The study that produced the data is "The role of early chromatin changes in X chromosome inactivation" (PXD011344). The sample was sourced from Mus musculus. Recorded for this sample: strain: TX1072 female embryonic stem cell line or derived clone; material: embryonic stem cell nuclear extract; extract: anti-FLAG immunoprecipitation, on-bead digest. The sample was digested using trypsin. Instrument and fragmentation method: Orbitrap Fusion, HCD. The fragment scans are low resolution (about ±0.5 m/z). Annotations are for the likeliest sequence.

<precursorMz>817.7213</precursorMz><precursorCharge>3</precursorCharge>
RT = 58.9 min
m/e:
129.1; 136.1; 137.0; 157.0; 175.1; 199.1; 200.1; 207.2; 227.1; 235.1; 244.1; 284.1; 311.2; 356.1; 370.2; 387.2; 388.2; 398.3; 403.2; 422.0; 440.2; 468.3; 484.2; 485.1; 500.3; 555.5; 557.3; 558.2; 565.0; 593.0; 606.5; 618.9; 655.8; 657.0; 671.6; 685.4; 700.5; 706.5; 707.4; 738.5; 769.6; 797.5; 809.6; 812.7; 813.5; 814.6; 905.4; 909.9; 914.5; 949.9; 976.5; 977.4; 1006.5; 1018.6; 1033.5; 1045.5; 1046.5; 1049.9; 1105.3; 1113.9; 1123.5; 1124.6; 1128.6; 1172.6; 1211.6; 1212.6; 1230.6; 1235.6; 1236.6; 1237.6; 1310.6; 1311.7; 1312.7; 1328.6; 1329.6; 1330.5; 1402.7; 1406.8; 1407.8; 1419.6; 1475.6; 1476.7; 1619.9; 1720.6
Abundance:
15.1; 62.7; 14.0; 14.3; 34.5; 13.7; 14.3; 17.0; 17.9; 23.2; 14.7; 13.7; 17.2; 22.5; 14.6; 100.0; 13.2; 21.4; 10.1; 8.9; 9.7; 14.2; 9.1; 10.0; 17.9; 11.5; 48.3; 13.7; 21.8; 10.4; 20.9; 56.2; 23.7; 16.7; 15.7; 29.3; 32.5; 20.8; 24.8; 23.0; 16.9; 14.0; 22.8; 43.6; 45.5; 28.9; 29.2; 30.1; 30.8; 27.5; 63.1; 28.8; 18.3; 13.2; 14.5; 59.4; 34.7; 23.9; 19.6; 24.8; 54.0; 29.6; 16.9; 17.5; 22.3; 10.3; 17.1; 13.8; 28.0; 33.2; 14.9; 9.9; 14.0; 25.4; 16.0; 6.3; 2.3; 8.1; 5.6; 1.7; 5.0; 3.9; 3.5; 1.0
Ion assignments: imm(Y) (136.1); y1 (175.1); b3 (244.1); y3-NH3 (370.2); y3 (387.2); y3 iso1 (388.2); a5 (440.2); b5 (468.3); y4 (500.3); y5 (557.3); y5 iso1 (558.2); b12-H2O++ (606.5); y11++ or b13-H2O++ (655.8); y6 (685.4); b14++ (738.5); y13++ (769.6); y7 (813.5); y7 iso1 (814.6); b9 (914.5); y8 (976.5); y8 iso1 (977.4); b10 (1045.5); b10 iso1 (1046.5); y9 (1123.5); y9 iso1 (1124.6); b12-H2O (1211.6); b12-H2O iso1 (1212.6); b13-H2O (1310.6); b13-H2O iso1 (1311.7); b13 (1328.6); b13 iso1 (1329.6); y12 (1406.8); y12 iso1 (1407.8); b14 (1475.6); b14 iso1 (1476.7)
Sequence: SGVSHPYGEMPSVFYQQGLPDR (very high)
Modified residues: none
Chemical formula: C109H159N29O34S
Calculated mass: 2450.1325 Da
Matched intensity: 52%
Bond coverage: 12 of 21
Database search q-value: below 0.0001
Source protein: Centrosome-associated protein ALMS1 (Alms1, Q8K4E0)
Organism: Mus musculus
Precursor neutral mass: 2450.142 Da
Residues whose order the peaks leave open: S1-V3, S4-H5, P6-E9, P11-V13, P20-D21